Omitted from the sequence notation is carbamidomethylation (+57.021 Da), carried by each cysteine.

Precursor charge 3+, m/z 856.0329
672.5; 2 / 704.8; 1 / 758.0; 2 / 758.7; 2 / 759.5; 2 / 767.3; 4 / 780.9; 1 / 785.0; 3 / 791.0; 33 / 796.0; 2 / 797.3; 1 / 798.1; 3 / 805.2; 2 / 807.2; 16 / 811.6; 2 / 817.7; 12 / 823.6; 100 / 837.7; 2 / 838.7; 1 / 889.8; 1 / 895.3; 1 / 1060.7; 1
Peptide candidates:
- (ac)-S(ph)S(ph)DDERDEKELSLTSPEVVTK (55%)
- (ac)-S(ph)SDDERDEKELS(ph)LTSPEVVTK (10%)
- (ac)-SS(ph)DDERDEKELS(ph)LTSPEVVTK (5%)
- (ac)-SSDDERDEKELS(ph)LTS(ph)PEVVTK (5%)
The site of the modification is ambiguous.
Identified fragments (top candidate): 672.5 y6; 1060.7 y10; 805.2 b13-H3PO4²⁺; 823.6 prec-H3PO4³⁺

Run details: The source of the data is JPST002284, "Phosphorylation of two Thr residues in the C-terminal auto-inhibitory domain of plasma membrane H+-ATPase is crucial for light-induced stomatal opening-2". Derived from Arabidopsis thaliana. Conditions of this sample: material: guard cell protoplasts; extract: phosphopeptide enrichment (HAMMOC titania). The protease here was trypsin. The mass spectrometer was LTQ Orbitrap. Expect fragment mass errors of up to 0.5 m/z.